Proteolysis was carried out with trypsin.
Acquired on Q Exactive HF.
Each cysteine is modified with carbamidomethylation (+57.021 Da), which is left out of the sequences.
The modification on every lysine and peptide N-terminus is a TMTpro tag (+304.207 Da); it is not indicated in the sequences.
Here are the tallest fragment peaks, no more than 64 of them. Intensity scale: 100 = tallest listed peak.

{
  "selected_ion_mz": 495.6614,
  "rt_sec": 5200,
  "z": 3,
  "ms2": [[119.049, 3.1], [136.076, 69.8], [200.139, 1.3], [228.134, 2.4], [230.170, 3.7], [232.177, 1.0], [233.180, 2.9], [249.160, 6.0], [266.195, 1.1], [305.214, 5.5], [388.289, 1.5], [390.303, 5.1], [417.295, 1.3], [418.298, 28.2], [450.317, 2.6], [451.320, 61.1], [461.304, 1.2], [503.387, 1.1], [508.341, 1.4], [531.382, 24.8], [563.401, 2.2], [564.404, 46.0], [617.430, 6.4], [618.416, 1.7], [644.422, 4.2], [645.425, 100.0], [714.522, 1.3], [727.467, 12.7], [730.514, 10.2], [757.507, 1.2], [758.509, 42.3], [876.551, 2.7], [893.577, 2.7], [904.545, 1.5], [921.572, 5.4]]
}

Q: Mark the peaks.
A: 136.076 immonium Y, 200.139 internal-LN-CO, 228.134 internal-LN, 305.214 cleaved tag, 390.303 a1, 418.298 b1, 451.320 y1, 503.387 a2, 531.382 b2, 564.404 y2, 617.430 a3, 645.425 b3, 727.467 y3, 730.514 a4, 758.509 b4, 893.577 a5, 904.545 b5-NH3, 921.572 b5

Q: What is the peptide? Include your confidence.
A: LLNLYIK (very high)